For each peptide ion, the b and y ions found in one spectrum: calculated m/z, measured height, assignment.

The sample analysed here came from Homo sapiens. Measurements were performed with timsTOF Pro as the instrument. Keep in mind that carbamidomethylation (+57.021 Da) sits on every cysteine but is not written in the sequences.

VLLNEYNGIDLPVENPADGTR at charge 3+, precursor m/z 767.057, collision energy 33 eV
(1055.512,336) y10
(903.457,562) b8
(859.390,365) y8
(732.393,146) b6
(730.348,584) y7
(616.305,1000) y6
(528.259,679) y10²⁺
(519.252,854) y5
(326.244,861) b3

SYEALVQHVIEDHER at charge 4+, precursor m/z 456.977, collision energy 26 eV
(1034.501,272) y8
(897.442,928) y7
(798.374,464) y6
(761.370,696) b13²⁺
(685.290,360) y5
(631.318,856) y10²⁺
(556.247,680) y4
(517.754,1000) y8²⁺
(441.220,456) y3
(304.162,832) y2
(221.114,376) y3²⁺

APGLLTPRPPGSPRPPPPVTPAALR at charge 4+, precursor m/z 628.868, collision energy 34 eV
(1144.647,98) b12
(1115.657,467) y11
(921.552,620) y9
(853.989,326) y17²⁺
(844.983,902) b17²⁺
(824.499,293) y8
(727.446,250) y7
(628.378,674) y6
(527.330,457) y5
(509.806,848) y10²⁺
(452.287,522) b5
(430.277,837) y4
(339.203,1000) b4

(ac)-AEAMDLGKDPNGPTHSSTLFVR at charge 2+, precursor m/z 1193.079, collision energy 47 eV
(1412.728,563) y13
(1184.525,787) b11
(973.430,485) b9
(809.452,194) y7
(673.286,485) b6
(560.202,1000) b5
(445.175,787) b4
(421.256,689) y3

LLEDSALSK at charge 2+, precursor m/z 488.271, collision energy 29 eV
(862.452,196) y8
(749.368,1000) y7
(629.314,71) b6
(620.325,345) y6
(505.298,301) y5
(471.245,280) b4
(418.266,186) y4
(356.218,78) b3
(347.229,450) y3
(234.145,217) y2
(227.175,239) b2

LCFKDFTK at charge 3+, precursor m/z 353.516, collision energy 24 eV
(785.419,788) y6
(638.351,941) y5
(510.256,882) y4
(395.229,859) y3
(248.160,1000) y2

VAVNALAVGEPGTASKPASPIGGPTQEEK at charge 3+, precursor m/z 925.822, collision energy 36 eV
(1525.786,388) y15
(1338.696,147) y28²⁺
(1310.659,194) y13
(1253.643,294) y26²⁺
(1250.674,371) b14
(1196.621,288) y25²⁺
(1179.637,241) b13
(1161.103,347) y24²⁺
(1104.561,676) y23²⁺
(1069.042,577) y22²⁺
(1055.537,71) y10
(1019.508,835) y21²⁺
(990.997,418) y20²⁺
(926.476,600) y19²⁺
(924.515,488) b10
(845.400,653) y8
(798.915,812) y16²⁺
(795.472,435) b9
(788.378,247) y7
(738.451,917) b8
(719.880,500) y14²⁺
(655.833,353) y13²⁺
(639.382,382) b7
(568.345,559) b6
(528.272,306) y10²⁺
(455.261,477) b5
(384.224,1000) b4
(270.181,424) b3

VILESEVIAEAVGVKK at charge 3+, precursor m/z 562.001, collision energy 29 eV
(1229.710,260) y12
(1142.678,192) y11
(1013.635,250) y10
(914.567,216) y9
(801.483,586) y8
(792.964,490) y15²⁺
(770.429,606) b7
(736.422,659) y14²⁺
(730.446,707) y7
(679.880,586) y13²⁺
(671.361,226) b6
(615.359,1000) y12²⁺
(601.403,836) y6
(542.318,668) b5
(530.366,659) y5
(457.787,515) y9²⁺
(455.286,303) b4
(431.298,284) y4
(326.244,115) b3
(275.208,322) y2